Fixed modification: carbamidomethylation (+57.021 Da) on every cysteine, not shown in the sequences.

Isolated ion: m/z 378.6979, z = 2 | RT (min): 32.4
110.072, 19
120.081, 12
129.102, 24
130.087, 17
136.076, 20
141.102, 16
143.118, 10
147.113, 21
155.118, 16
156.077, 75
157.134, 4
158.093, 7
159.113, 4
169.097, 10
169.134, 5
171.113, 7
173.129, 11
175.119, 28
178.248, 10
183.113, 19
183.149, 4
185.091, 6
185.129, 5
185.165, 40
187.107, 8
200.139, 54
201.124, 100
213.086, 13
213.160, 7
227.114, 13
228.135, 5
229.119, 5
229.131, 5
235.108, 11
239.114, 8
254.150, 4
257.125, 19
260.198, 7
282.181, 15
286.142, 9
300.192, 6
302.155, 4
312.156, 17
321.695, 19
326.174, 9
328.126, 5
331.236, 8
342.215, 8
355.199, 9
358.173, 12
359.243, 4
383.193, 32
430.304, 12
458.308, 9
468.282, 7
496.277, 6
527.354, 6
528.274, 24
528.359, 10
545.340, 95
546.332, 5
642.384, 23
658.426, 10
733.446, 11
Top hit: DLGLTTH (0.95)
Molecular formula: C32H53N9O12
Calculated mass: 755.3814 Da
Explained intensity: 26%
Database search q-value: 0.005
Precursor neutral mass: 755.381 Da
Termini: one end was not made by the enzyme
Assigned peaks: a2 201.124 | y1 156.077 | y5 528.274 | y2 257.125 | imm. H 110.072 | y3 358.173 | b3 286.142 | y2-H2O 239.114 | b2 229.119

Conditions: Biological source: Moorella thermoacetica ATCC 39073. Cleavage enzyme: trypsin. MS instrument: Orbitrap Fusion Lumos | fragmentation: HCD.